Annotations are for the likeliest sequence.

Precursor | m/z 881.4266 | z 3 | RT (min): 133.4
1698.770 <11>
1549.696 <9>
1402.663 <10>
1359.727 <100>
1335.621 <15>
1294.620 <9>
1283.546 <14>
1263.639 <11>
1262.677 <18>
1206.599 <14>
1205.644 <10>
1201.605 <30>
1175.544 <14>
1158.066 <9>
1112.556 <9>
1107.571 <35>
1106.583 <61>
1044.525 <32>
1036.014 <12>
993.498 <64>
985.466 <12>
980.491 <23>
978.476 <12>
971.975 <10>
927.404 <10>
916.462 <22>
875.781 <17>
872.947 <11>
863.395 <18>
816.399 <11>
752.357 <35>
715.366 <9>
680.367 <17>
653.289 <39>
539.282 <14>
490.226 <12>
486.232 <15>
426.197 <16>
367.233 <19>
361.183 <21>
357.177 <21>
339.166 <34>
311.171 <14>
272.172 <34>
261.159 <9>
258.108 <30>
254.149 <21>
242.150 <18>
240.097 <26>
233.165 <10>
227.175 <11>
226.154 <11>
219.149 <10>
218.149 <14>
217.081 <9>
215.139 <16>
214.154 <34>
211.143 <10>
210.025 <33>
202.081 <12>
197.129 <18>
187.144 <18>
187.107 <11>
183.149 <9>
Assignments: y3 = 361.183 | y4 = 490.226 | y5 = 653.289 | y6 = 752.357 | y8 = 993.498 | y9 = 1106.583 | y10 = 1205.644 | y11 = 1262.677 | y12 = 1359.727 | y12(2+) = 680.367 | b2 = 258.108 | b3 = 357.177 | b11 = 1283.546 | y7-17 = 863.395 | b2-18 = 240.097 | b3-18 = 339.166 | b4-18 = 486.232 | internal-IQ-28 = 214.154 | internal-LI = 227.175 | internal-IQ = 242.150 | internal-PGV = 254.149 | internal-PGVL = 367.233
Call: EQVFSTYADNQPGVLIQVYEGER 99%
Modified residues: none
Elemental formula: C117H176N30O40
Theoretical neutral mass: 2641.2660 Da
Error: -3.0 ppm
Explained intensity: 50%

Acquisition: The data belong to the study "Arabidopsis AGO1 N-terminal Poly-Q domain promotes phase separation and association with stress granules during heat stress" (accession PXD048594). Sample organism: Arabidopsis thaliana. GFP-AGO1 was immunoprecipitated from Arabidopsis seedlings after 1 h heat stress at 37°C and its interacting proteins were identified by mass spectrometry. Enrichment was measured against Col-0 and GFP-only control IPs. Experimental condition: material: seedlings, GFP immunoprecipitate. The proteins underwent trypsin digestion. Mass spectrometer: Q Exactive Plus.